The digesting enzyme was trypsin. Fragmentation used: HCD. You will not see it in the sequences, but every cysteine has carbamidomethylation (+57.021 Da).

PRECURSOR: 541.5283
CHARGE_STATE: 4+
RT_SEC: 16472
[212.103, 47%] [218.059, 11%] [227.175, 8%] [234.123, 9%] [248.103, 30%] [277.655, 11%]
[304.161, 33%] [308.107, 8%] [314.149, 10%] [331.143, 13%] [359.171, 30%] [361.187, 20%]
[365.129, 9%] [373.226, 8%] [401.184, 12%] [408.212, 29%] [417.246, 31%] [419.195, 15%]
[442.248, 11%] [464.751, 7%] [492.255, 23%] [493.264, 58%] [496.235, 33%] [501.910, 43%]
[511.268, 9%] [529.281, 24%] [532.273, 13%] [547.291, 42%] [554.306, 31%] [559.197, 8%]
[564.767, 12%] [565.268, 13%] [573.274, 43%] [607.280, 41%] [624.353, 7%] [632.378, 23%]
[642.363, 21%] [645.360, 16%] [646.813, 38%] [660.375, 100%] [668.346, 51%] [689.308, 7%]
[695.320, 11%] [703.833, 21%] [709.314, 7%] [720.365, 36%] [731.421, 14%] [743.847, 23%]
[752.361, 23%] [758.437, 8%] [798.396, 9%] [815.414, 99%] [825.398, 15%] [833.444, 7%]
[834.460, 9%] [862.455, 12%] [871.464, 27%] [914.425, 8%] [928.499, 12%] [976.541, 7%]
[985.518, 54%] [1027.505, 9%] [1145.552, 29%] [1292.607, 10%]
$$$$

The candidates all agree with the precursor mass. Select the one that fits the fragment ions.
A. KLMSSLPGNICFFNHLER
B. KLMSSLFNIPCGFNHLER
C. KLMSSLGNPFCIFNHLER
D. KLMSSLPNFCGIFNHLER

D fits best.

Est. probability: 99%
What each peak is: y2 +ER = 304.161 | y3 +L = 417.246 | y4 +H = 554.306 | y4^2+ = 277.655 | y5 +N = 668.346 | y6 +F = 815.414 | y6^2+ = 408.212 | y7 +I = 928.499 | y7^2+ = 464.751 | y8 +G = 985.518 | y8^2+ = 493.264 | y9 +C = 1145.552 | y9^2+ = 573.274 | y10 +F = 1292.607 | y10^2+ = 646.813 | y11^2+ +N = 703.833 | y12^2+ +P = 752.361 | y12^3+ = 501.910 | b3 +KLM = 373.226 | b5 +SS = 547.291 | b6 +L = 660.375 | b8 +PN = 871.464 | y9-NH3^2+ = 564.767 | y11-NH3^2+ = 695.320 | y12-NH3^2+ = 743.847 | b4-H2O = 442.248 | b5-H2O = 529.281 | b6-H2O = 642.363 | a6 = 632.378 | internal-PN = 212.103 | internal-CG = 218.059 | internal-FC = 308.107 | internal-CGI = 331.143 | internal-PNF = 359.171 | internal-FCG = 365.129 | internal-LMSS = 419.195 | internal-PNFCGI = 689.308 | y9-NH3^2+ isotope = 565.268